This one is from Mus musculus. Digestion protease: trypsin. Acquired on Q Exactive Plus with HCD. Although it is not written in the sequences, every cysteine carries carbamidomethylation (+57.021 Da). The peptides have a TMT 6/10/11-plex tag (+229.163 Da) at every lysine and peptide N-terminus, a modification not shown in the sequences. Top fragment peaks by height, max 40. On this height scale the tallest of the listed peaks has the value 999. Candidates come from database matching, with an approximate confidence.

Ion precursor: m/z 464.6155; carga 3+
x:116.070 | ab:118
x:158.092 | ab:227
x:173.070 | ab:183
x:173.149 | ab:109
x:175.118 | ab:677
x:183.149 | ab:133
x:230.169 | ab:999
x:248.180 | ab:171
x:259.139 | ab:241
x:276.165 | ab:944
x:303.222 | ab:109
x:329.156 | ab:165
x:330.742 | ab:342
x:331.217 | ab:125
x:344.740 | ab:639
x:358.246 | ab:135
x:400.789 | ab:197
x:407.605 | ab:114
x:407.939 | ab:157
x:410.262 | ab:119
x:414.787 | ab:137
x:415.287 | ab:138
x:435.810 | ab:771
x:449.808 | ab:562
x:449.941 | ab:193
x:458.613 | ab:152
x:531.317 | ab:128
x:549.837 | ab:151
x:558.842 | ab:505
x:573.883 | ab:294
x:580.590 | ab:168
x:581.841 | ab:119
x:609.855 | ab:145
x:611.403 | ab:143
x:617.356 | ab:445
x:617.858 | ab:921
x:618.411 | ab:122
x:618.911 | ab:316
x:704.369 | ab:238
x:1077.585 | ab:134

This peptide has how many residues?
It contains 7 residues.

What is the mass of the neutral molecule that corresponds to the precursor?
Neutral mass = 3 × (m/z − 1.00728) = 1390.825 Da.

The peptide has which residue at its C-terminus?
Arginine (R).

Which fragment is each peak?
y1+	175.118
y2+	276.165
y5+	704.369
y6++	531.317
b1+	331.217
b2++	344.740
b4++	449.808
b5++	558.842
y1-NH3+	158.092
y2-NH3+	259.139
b5-H2O++	549.837
a1+	303.222
precursor-H2O+++	458.613
cleaved tag	230.169

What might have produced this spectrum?
TKPIW[Dioxidation]TR
ID confidence: 0.90
Lower-ranked matches: none close

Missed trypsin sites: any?
The peptide contains none.

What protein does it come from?
Heat shock protein HSP 90-alpha (Hsp90aa1, P07901), residues 294 to 300; it is shared, with other genes numbering 1.